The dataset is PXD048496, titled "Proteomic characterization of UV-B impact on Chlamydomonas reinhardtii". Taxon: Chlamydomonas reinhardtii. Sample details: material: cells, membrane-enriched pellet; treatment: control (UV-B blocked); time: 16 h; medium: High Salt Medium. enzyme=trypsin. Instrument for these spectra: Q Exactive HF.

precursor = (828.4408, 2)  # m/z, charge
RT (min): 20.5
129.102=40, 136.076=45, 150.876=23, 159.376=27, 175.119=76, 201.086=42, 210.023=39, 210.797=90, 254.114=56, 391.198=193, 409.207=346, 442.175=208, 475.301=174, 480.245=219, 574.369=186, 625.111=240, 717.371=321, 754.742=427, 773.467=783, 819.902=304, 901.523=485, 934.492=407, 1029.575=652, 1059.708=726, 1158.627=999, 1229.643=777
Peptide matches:
1) (-17.03)-QLTTAEQQAQVATKR (very strong, 99%)
PTMs: cyclisation to pyroglutamate on the N-terminus
Precursor mass error: +1.9 ppm
Intensity explained: 50%
Backbone bonds with an ion: 7 of 14
From protein: Uncharacterized protein (CHLRE_07g341100v5, A0A2K3DKP4)
Observed mass: 1654.867 Da
Residues the ladder does not order: Q1-A5, A9-Q10, A12-K14
Annotated peaks:
* 175.119 = y1
* 201.086 = internal-AE
* 409.207 = b4-H2O
* 475.301 = y4
* 480.245 = b5-H2O
* 574.369 = y5
* 773.467 = y7
* 901.523 = y8
* 1029.575 = y9
* 1158.627 = y10